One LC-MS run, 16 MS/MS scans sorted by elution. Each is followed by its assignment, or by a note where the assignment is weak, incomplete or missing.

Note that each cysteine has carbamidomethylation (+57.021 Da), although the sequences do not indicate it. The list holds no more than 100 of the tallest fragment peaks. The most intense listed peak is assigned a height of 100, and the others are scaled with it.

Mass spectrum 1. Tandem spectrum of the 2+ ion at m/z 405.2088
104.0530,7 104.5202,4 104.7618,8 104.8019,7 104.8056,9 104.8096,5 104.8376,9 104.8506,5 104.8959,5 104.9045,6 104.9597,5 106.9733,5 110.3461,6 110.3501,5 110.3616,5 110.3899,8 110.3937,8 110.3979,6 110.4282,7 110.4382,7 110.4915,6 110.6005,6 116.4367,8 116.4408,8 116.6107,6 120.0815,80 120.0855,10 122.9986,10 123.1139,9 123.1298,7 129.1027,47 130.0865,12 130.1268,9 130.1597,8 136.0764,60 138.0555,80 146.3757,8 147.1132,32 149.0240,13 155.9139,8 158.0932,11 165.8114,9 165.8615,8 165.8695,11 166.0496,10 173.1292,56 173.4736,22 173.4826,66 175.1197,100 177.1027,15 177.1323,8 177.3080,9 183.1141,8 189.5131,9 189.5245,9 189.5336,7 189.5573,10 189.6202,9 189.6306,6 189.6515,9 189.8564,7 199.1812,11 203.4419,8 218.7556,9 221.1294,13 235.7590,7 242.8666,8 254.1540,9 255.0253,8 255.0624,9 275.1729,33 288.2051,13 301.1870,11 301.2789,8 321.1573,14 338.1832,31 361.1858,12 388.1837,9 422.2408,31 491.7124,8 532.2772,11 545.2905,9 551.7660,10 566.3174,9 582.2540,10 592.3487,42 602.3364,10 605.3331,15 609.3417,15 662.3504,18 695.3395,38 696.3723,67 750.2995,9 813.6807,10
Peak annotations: no ion series assigned
Call: unidentified

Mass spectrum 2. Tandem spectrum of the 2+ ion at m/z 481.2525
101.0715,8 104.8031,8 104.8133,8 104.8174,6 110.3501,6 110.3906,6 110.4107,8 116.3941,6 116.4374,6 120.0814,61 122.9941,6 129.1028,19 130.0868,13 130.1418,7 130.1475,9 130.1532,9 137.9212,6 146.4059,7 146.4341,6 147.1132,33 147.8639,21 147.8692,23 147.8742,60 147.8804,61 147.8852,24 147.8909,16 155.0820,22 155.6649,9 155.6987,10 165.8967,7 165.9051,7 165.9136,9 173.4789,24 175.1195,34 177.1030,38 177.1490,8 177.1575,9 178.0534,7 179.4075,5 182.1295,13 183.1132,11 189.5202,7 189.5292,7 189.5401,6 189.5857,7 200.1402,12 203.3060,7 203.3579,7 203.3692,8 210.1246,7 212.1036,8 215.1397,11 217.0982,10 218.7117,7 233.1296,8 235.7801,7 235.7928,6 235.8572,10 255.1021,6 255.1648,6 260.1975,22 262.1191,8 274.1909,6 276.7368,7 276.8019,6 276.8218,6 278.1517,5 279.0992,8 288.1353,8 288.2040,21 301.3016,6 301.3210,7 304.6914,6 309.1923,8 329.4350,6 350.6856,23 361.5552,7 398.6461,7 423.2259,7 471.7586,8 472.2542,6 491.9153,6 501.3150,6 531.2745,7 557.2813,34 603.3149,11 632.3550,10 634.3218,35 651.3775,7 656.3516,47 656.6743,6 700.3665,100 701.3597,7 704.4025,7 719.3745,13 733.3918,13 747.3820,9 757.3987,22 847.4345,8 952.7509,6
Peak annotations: no ion series assigned
Call: no reliable match

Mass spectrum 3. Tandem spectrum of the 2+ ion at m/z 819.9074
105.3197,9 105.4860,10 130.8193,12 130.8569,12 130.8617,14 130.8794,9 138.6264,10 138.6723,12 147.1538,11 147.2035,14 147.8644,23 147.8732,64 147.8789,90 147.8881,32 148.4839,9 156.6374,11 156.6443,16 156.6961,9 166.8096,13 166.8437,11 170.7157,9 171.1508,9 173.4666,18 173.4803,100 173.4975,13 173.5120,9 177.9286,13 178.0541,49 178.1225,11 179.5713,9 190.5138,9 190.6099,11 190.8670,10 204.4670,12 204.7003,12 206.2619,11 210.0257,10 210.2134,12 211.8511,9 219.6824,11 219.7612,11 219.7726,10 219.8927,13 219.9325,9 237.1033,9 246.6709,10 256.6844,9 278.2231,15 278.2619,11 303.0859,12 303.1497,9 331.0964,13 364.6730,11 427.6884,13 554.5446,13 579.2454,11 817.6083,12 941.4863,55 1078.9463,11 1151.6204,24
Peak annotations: 941.4863 y10, 1151.6204 y12
Call: AEEGTPLPAINDAGAGR (60%)

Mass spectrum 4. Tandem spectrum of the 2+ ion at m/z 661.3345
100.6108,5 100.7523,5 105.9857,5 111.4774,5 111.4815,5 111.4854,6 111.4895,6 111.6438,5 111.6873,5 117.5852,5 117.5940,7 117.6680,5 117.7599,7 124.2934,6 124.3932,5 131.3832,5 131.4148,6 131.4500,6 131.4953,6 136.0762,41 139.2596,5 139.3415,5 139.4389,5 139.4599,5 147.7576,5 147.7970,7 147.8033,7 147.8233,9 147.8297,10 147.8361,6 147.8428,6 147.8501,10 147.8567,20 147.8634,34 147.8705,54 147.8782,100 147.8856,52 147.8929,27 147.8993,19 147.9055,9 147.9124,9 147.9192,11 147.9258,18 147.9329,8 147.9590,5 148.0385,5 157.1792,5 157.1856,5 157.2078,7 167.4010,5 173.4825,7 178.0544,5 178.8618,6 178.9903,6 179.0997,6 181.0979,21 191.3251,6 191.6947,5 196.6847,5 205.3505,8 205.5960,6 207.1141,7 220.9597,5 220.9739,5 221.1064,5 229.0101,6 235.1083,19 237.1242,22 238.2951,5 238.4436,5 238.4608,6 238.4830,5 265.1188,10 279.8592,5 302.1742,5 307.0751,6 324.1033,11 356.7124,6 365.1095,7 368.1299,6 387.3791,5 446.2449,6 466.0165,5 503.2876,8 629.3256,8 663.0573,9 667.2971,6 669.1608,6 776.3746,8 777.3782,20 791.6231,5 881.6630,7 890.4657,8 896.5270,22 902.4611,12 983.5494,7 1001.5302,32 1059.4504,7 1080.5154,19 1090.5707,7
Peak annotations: no ion series assigned
Call: unassigned

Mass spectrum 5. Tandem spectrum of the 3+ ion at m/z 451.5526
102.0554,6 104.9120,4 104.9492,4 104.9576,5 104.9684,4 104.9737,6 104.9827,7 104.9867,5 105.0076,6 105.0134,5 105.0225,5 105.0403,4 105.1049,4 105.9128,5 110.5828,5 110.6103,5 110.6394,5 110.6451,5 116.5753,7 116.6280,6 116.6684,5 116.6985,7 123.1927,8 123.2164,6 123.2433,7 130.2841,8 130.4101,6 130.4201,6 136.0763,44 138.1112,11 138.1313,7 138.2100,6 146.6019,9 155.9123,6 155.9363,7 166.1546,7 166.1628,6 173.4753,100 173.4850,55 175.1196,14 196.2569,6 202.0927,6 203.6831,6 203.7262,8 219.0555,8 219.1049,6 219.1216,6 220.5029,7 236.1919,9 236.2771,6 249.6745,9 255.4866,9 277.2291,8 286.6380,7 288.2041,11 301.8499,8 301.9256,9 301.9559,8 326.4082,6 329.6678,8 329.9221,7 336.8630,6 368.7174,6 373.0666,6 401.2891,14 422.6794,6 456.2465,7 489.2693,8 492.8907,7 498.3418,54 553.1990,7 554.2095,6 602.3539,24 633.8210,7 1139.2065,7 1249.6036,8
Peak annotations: no ion series assigned
Call: no confident match

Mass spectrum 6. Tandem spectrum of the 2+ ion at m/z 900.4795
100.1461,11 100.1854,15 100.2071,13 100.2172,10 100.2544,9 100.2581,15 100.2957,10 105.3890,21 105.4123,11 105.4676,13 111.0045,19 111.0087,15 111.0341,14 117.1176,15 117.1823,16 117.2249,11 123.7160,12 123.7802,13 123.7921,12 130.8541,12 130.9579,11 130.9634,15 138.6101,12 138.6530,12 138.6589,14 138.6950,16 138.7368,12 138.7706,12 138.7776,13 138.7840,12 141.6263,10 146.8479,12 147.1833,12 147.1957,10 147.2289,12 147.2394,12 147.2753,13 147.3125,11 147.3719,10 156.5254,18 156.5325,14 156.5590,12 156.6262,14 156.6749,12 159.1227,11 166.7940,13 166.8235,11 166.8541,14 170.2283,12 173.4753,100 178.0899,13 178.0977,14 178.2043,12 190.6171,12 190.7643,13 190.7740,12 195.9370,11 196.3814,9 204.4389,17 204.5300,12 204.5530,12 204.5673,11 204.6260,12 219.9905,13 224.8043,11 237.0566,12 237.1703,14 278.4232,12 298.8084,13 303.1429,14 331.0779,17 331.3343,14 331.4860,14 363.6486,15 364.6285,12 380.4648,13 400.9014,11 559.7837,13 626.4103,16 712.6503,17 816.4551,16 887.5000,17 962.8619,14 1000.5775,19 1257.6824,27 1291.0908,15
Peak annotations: 816.4551 y7, 887.5000 y8, 1000.5775 y9, 1257.6824 y11
Call: EAATAVQELANQSQVLK (75%)

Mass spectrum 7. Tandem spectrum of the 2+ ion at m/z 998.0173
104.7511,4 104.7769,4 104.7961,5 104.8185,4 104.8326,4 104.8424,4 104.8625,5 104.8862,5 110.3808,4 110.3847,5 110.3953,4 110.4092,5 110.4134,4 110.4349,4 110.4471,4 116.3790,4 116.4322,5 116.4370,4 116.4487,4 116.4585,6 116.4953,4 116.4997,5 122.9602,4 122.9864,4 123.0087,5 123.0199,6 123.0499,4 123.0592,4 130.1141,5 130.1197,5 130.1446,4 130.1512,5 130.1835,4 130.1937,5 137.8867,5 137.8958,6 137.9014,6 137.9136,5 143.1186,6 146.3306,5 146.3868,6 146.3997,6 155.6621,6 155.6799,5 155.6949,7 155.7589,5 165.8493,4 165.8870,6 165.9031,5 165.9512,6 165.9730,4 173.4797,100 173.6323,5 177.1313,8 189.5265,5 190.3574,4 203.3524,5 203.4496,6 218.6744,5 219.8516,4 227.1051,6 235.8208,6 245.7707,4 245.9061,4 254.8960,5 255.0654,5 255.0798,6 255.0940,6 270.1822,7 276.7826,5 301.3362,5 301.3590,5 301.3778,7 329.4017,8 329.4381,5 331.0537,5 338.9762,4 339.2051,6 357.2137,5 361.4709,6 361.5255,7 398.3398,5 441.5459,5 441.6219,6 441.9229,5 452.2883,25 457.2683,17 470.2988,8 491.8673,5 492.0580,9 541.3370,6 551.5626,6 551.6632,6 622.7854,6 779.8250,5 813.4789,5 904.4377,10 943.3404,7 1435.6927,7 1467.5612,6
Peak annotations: 904.4377 y10, 1435.6927 y15, 357.2137 y4-NH3
Call: VTVFITSETLGSGDDVLGGK (60%)

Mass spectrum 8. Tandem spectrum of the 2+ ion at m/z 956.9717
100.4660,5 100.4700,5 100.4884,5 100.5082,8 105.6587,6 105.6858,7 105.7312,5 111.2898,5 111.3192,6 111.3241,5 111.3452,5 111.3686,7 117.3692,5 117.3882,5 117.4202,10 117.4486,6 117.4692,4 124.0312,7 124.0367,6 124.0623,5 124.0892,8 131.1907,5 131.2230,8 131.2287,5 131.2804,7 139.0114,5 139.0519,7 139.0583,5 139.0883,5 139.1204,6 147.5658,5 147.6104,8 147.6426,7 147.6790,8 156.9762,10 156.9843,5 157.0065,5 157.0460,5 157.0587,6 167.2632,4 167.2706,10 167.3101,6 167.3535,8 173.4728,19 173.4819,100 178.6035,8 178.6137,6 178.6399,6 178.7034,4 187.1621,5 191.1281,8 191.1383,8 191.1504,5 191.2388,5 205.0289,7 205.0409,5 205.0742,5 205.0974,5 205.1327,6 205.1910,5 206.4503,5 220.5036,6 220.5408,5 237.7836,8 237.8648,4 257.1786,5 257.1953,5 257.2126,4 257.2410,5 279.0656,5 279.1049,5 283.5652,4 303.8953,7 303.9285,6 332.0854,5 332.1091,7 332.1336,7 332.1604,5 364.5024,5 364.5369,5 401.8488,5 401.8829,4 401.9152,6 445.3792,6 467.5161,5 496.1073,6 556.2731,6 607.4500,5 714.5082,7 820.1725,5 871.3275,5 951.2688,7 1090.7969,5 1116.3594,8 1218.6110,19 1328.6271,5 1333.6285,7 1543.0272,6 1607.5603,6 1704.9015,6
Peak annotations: 1218.6110 y12, 1333.6285 y13, 205.0974 b2
Call: FGVYLDPDTEAVVTMGAK (60%)

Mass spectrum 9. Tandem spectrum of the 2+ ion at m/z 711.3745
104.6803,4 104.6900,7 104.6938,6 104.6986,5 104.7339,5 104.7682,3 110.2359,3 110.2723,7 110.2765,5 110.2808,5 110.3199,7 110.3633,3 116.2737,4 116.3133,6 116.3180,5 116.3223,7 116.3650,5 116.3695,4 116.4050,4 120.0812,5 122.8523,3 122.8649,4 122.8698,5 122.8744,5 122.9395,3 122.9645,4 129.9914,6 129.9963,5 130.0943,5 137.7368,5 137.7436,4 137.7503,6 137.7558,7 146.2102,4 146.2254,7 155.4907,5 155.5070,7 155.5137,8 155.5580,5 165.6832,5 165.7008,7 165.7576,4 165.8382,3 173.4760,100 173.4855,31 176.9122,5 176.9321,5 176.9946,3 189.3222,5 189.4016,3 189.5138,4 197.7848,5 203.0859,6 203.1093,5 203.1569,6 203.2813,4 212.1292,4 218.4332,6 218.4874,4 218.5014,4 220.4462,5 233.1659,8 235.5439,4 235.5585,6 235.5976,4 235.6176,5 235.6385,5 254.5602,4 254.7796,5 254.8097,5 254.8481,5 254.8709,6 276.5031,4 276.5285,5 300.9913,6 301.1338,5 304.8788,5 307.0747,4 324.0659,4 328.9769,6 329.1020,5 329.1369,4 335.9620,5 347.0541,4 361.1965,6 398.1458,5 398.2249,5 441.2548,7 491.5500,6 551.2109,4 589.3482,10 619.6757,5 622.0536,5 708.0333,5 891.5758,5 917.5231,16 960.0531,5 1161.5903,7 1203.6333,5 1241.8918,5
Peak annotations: 589.3482 y5, 917.5231 y9, 1161.5903 y11, 233.1659 a2, 120.0812 imm F
Call: LFDEGGTIPFVAR (50%)

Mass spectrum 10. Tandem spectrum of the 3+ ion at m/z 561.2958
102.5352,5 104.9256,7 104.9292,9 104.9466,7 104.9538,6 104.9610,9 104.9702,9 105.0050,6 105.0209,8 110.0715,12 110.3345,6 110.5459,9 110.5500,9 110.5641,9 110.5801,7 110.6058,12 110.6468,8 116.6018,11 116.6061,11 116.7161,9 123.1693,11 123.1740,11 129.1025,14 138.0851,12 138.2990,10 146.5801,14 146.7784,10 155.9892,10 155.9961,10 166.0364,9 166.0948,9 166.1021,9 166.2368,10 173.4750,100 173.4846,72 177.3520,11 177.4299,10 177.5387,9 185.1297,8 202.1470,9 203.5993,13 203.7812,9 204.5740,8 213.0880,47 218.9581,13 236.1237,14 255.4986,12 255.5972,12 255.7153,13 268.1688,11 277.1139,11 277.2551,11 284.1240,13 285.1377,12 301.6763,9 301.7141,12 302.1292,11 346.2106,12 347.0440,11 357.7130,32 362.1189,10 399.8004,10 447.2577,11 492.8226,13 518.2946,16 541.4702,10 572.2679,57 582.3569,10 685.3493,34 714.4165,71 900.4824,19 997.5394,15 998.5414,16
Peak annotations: no ion series assigned
Call: no reliable match

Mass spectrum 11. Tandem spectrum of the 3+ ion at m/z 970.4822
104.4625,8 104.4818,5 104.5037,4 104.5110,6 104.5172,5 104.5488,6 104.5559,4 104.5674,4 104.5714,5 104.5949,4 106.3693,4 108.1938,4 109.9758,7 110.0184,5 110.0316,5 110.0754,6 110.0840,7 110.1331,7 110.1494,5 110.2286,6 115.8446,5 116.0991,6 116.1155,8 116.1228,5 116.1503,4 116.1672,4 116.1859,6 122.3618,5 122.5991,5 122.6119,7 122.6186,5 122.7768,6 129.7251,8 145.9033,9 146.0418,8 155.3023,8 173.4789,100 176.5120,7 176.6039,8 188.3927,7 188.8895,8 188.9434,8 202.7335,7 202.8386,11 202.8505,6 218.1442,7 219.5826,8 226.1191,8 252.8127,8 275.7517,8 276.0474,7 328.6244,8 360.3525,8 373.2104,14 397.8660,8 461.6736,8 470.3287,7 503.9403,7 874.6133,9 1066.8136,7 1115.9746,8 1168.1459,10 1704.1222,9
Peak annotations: no ion series assigned
Call: not identified

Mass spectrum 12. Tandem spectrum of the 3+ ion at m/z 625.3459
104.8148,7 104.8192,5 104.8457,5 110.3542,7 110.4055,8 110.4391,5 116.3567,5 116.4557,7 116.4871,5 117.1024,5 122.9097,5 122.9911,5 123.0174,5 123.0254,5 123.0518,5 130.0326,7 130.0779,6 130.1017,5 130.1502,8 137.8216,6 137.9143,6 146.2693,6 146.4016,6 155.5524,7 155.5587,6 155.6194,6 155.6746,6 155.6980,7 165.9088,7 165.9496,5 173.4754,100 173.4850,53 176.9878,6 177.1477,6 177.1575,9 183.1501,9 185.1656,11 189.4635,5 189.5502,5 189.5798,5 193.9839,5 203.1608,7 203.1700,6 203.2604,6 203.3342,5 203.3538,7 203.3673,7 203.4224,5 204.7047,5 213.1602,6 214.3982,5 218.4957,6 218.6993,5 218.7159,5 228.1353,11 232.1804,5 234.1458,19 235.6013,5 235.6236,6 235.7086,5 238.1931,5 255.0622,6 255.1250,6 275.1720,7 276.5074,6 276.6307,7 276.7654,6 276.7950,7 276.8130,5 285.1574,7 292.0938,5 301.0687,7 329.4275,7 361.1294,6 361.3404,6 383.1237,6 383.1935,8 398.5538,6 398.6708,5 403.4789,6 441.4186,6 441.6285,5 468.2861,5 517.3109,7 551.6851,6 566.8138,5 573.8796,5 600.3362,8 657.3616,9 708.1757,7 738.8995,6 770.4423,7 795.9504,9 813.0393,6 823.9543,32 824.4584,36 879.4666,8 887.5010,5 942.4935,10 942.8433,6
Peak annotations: 234.1458 y2, 738.8995 y13²⁺, 823.9543 y15²⁺, 228.1353 b2, 285.1574 b3, 879.4666 y16-NH3²⁺, 824.4584 y15²⁺ iso1
Call: VQGLTEDRETILTAISK (35%)

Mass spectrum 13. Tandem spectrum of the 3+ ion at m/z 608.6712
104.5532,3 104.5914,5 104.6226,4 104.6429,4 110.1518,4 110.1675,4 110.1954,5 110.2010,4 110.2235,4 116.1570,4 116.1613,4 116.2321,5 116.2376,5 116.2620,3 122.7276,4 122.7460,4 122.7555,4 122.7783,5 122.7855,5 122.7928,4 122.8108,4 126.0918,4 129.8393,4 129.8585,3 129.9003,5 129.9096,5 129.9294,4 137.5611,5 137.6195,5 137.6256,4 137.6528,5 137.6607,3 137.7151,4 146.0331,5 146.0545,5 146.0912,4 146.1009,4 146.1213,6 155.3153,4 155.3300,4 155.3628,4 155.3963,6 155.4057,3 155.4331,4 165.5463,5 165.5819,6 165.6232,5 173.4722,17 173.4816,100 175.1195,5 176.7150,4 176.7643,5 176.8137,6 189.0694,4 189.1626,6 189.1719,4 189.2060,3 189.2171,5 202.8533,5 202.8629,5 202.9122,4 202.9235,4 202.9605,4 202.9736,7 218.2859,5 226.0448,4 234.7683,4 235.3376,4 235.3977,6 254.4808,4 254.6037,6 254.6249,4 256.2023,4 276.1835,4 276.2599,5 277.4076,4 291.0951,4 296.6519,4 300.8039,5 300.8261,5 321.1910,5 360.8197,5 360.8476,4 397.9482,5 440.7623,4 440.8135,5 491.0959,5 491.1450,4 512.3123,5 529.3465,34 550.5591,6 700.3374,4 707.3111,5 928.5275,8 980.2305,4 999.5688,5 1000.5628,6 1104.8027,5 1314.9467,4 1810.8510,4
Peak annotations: no ion series assigned
Call: not identified

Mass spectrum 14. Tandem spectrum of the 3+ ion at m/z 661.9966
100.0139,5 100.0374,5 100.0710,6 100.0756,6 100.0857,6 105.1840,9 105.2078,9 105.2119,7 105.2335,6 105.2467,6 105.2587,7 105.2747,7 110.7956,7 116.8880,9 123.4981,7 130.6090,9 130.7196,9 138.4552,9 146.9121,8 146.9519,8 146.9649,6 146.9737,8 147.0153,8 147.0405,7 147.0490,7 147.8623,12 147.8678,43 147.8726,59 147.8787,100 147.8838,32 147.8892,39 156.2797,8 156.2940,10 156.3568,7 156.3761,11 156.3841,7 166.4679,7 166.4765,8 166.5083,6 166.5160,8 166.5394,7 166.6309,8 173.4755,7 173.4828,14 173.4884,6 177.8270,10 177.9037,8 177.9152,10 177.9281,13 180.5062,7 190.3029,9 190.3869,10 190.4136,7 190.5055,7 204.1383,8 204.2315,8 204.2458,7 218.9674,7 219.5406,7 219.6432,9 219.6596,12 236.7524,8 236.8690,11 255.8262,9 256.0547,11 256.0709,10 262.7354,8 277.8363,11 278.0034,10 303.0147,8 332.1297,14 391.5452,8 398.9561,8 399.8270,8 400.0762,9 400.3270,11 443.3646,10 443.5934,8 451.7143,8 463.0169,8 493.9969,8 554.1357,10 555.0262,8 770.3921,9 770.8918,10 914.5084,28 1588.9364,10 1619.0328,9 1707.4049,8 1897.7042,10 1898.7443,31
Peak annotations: 914.5084 y9, 770.3921 y15²⁺, 332.1297 b3, 770.8918 y15²⁺ iso1
Call: MAELCATGVHGGEQALLAR (55%)

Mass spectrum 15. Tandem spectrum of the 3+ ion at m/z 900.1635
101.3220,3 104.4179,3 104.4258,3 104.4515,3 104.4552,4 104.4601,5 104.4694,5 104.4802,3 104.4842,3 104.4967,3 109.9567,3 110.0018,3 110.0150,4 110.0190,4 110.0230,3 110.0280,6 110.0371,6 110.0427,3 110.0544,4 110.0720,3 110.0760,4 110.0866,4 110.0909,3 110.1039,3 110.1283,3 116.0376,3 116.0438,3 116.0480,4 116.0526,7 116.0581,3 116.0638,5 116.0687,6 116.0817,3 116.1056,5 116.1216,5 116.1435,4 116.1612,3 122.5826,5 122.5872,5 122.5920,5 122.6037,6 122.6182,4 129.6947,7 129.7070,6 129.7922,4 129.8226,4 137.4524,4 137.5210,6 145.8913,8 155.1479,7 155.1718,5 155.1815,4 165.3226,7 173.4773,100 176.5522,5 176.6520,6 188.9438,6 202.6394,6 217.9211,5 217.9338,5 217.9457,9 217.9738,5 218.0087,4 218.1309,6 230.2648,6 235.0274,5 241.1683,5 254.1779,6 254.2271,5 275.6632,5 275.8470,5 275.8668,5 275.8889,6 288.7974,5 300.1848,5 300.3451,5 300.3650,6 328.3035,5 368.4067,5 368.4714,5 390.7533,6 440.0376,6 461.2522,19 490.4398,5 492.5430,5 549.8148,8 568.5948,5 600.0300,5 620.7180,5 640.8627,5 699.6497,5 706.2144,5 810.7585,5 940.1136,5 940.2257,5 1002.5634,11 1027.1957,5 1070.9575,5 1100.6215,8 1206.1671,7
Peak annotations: 549.8148 y11²⁺, 1002.5634 y20²⁺, 1100.6215 y22²⁺
Call: AAGGEIPVPLDVVVGPELADGAPATVRK (50%)

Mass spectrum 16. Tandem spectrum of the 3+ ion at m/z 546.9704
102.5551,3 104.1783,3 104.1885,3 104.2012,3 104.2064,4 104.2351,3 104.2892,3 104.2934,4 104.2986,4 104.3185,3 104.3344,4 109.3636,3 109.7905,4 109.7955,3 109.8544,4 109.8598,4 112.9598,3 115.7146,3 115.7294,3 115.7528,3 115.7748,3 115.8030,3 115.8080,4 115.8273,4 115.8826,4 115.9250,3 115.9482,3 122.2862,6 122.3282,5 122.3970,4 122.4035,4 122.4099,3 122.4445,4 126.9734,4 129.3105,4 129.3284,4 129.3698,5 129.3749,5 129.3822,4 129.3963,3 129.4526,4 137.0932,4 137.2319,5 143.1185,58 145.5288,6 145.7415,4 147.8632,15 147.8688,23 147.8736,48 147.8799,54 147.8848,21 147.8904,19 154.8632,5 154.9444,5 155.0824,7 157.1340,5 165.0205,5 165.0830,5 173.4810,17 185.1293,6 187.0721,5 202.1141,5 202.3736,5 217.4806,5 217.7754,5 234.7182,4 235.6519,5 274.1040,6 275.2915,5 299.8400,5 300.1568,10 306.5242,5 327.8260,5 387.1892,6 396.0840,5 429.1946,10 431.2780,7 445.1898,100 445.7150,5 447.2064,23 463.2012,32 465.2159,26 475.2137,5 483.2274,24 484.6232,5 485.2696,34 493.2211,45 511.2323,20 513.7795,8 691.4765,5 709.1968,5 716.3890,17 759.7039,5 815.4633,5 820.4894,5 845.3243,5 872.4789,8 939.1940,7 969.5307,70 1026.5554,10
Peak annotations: no ion series assigned
Call: unassigned

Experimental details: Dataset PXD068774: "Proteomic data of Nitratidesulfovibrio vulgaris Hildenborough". The sample comes from Nitratidesulfovibrio vulgaris str. Hildenborough. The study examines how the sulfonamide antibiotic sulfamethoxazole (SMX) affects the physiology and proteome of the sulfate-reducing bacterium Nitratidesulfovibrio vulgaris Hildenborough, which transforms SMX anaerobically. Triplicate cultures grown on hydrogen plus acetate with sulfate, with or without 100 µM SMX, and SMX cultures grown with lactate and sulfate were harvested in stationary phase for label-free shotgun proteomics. Experimental condition: strain: Hildenborough DSM 644; material: whole cell pellet; treatment: no sulfamethoxazole; dose: 0 µM; medium: hydrogen, acetate, sulfate; time: day 31, late stationary phase; extract: tryptic digest of crude extract. Proteins were proteolysed with trypsin. Which instrument and fragmentation? Orbitrap Fusion and HCD.